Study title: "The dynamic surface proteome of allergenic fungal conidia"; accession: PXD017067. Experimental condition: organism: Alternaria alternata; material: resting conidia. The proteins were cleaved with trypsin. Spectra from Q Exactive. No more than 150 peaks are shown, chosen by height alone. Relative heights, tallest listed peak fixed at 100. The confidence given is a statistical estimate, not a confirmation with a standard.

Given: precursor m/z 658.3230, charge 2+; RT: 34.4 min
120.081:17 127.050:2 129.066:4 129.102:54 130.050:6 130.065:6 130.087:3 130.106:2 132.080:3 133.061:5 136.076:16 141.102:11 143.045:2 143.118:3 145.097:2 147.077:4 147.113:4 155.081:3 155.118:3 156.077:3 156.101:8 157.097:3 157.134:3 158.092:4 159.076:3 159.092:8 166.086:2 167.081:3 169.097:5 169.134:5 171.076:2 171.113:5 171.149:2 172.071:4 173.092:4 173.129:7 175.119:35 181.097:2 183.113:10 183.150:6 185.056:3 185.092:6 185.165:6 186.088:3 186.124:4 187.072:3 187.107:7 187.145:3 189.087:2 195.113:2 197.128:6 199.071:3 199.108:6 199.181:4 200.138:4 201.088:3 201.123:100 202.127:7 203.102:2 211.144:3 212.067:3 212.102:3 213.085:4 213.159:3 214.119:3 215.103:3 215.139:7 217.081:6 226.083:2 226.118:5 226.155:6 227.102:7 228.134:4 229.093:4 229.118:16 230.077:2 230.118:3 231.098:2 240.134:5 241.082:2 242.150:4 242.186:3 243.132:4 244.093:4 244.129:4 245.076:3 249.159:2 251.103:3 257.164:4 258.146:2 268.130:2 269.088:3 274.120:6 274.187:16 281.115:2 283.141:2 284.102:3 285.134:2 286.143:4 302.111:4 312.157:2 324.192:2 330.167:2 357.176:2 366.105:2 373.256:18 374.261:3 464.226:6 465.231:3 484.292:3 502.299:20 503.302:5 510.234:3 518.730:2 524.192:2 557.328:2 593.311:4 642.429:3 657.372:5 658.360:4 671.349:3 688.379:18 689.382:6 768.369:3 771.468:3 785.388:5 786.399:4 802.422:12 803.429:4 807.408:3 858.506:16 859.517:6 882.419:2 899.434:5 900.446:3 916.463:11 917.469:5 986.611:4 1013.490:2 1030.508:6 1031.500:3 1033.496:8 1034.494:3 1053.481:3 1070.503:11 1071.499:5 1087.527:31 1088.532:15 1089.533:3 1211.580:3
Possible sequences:
1) DIGNNNWEVVR, probability 99%
PTMs: none
Elemental formula: C56H86N18O19
Matched intensity: 44%
Bonds covered: 9 of 10
From protein: Uncharacterized protein (AA0117_g2692, A0A177DSR9)
Marked peaks:
175.119 y1
274.187 y2
373.256 y3
502.299 y4
688.379 y5
802.422 y6
916.463 y7
1030.508 y8
1087.527 y9
229.118 b2
286.143 b3
158.092 y1-NH3
257.164 y2-NH3
484.292 y4-H2O
671.349 y5-NH3
785.388 y6-NH3
899.434 y7-NH3
1013.490 y8-NH3
1070.503 y9-NH3
268.130 b3-H2O
201.123 a2
258.146 a3
143.118 internal IG-CO
171.113 internal IG
172.071 internal GN
229.093 internal NN
159.092 imm(W)
202.127 a2 isotope
374.261 y3 isotope
503.302 y4 isotope
689.382 y5 isotope
803.429 y6 isotope
900.446 y7-NH3 isotope
917.469 y7 isotope
1071.499 y9-NH3 isotope
1088.532 y9 isotope
1089.533 y9 2nd isotope